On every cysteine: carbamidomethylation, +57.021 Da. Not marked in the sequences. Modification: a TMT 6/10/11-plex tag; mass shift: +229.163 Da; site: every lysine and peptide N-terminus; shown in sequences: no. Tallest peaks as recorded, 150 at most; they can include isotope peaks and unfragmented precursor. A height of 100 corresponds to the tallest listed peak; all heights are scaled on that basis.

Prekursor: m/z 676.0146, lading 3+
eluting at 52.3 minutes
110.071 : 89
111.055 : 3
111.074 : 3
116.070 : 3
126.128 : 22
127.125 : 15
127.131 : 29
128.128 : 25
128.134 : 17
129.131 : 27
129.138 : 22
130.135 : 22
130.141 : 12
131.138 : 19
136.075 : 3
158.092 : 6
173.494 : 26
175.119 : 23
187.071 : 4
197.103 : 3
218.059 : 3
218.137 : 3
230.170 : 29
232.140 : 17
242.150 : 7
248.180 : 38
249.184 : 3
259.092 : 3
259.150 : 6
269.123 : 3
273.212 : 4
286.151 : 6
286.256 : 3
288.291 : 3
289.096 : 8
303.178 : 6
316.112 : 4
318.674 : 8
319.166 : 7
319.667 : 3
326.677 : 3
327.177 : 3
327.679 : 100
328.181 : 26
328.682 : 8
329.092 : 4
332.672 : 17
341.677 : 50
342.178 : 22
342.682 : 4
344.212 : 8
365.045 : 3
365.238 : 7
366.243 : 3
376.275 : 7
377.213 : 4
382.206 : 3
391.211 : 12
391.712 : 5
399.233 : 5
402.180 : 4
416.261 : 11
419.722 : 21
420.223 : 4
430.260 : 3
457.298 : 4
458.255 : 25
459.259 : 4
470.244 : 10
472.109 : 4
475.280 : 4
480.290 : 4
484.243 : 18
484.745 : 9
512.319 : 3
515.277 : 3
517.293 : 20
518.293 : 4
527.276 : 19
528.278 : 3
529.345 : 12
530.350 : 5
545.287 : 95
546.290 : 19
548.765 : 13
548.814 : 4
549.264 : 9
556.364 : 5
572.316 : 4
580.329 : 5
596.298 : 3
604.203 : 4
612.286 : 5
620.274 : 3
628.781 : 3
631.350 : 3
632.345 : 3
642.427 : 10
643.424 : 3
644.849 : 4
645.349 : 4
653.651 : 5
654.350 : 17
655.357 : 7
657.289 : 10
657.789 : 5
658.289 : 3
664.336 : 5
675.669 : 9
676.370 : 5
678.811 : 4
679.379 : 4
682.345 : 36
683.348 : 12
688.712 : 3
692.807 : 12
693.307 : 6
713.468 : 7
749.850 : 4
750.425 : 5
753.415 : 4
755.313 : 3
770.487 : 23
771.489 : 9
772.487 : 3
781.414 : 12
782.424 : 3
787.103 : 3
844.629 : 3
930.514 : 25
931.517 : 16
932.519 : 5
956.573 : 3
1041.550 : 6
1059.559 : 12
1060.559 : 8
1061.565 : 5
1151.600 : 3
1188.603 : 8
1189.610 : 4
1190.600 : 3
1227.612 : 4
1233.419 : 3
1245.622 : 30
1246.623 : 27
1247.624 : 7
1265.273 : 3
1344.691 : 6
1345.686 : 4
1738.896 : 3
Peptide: NNSHVGEECGALLLQR (99%)
Modified residues: only the fixed ones; Calculated mass: 2025.0265 Da; Mass error: -2.2 ppm; Intensity explained: 73%; Bond coverage: 15 of 15; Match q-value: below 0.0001
Peaks accounted for: [(545.287, "b3"), (110.071, "imm H"), (341.677, "b4++"), (682.345, "b4"), (1245.622, "y11"), (127.131, "reporter ion"), (230.170, "tag ion"), (129.131, "reporter ion"), (1246.623, "y11 M+1"), (930.514, "y8"), (458.255, "b2"), (128.128, "reporter ion"), (770.487, "y7"), (175.119, "y1"), (129.138, "reporter ion"), (126.128, "reporter ion"), (130.135, "reporter ion"), (342.178, "b4++ M+1"), (419.722, "b6++"), (517.293, "a3"), (546.290, "b3 M+1"), (131.138, "reporter ion"), (527.276, "b3-H2O"), (484.243, "b7++"), (654.350, "a4"), (128.134, "reporter ion"), (332.672, "b4-H2O++"), (931.517, "y8 M+1"), (127.125, "reporter ion"), (548.765, "b8++"), (692.807, "b11++"), (391.211, "b5++"), (1059.559, "y9"), (781.414, "b5"), (529.345, "y4"), (683.348, "b4 M+1"), (130.141, "reporter ion"), (416.261, "y3"), (642.427, "y5"), (657.289, "b10++"), (771.489, "y7 M+1"), (484.745, "b7++ M+1"), (549.264, "b8++ M+1"), (1060.559, "y9 M+1"), (344.212, "b1"), (289.096, "internal-CGA"), (1188.603, "y10"), (713.468, "y6"), (655.357, "a4 M+1"), (242.150, "internal-LQ"), (1247.624, "y11 M+2"), (286.151, "y2-NH3"), (693.307, "b11++ M+1"), (158.092, "y1-NH3"), (303.178, "y2"), (1344.691, "y12"), (1041.550, "y9-H2O"), (657.789, "b10++ M+1"), (1061.565, "y9 M+2"), (664.336, "b4-H2O"), (399.233, "y3-NH3"), (932.519, "y8 M+2"), (391.712, "b5++ M+1"), (530.350, "y4 M+1"), (342.682, "b4++ M+2"), (187.071, "internal-GE"), (459.259, "b2 M+1"), (316.112, "internal-GEE"), (402.180, "internal-CGAL"), (1345.686, "y12 M+1"), (1189.610, "y10 M+1"), (1227.612, "y11-H2O"), (753.415, "a5"), (518.293, "a3 M+1"), (420.223, "b6++ M+1"), (528.278, "b3-H2O M+1"), (259.092, "internal-EE"), (628.781, "b9++"), (111.074, "imm H M+1"), (782.424, "b5 M+1"), (430.260, "a2"), (772.487, "y7 M+2"), (658.289, "b10++ M+2"), (218.059, "internal-CG"), (382.206, "b5-H2O++"), (512.319, "y4-NH3")]

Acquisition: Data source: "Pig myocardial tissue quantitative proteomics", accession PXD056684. The sample is from Sus scrofa domesticus. Conditions of this sample: strain: Large White; material: myocardial tissue. Protease used: trypsin. Note that the data were acquired on Orbitrap Fusion with HCD fragmentation.